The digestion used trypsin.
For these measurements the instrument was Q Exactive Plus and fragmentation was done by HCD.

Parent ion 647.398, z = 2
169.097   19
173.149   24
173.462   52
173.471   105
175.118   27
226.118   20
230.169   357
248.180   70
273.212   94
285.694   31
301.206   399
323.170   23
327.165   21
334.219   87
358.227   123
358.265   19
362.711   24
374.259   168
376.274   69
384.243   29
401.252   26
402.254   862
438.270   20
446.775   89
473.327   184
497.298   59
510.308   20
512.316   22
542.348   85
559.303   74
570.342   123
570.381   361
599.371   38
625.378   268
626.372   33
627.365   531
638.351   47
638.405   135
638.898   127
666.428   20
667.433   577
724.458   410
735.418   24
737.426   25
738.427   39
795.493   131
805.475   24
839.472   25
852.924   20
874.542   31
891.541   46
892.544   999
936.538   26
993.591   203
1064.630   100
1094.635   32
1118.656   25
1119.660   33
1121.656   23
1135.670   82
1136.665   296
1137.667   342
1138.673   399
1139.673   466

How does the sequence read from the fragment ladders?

In neutral form, the 2+ precursor at m/z 647.398 has a mass of 1292.781 Da.

y series read C-terminus first; origin at water plus a proton (19.018):
y1 376.274: +357.256 = K(+229.16)
y2 473.327: +97.053 = P
y3 570.381: +97.054 = P
y4 667.433: +97.052 = P
y5 724.458: +57.025 = G
y6 795.493: +71.035 = A
y7 892.544: +97.051 = P
y8 993.591: +101.047 = T
Going from the last y ion to the whole peptide (MH+): 300.20 = A with the terminal +229.16

b ions, from the N-terminus, starting at a proton (1.007):
b1 301.206: +300.199 = A with the terminal +229.16
b2 402.254: +101.048 = T
b4 570.342: +168.088 = a gap that could be A + P
b5 627.365: +57.023 = G

It matches [TMT6plex]-ATPAGPPPK[TMT6plex], which is 1292.786 Da by calculation.

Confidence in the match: 0.99
Fragment annotation: y1 +K[TMT6plex] = 376.274 | y2 +P = 473.327 | y3 +P = 570.381 | y4 +P = 667.433 | y4^2 = 334.219 | y5 +G = 724.458 | y6 +A = 795.493 | y7 +P = 892.544 | y7^2 = 446.775 | y8 +T = 993.591 | y8^2 = 497.298 | b1 +[TMT6plex]-A = 301.206 | b2 +T = 402.254 | b4 +PA = 570.342 | b5 +G = 627.365 | y1-H2O = 358.265 | b2-H2O = 384.243 | a1 = 273.212 | a2 = 374.259 | a4 = 542.348 | a5 = 599.371 | internal PA = 169.097 | internal PAG = 226.118 | internal PAGP = 323.170 | internal TPAG = 327.165 | whole tag = 230.169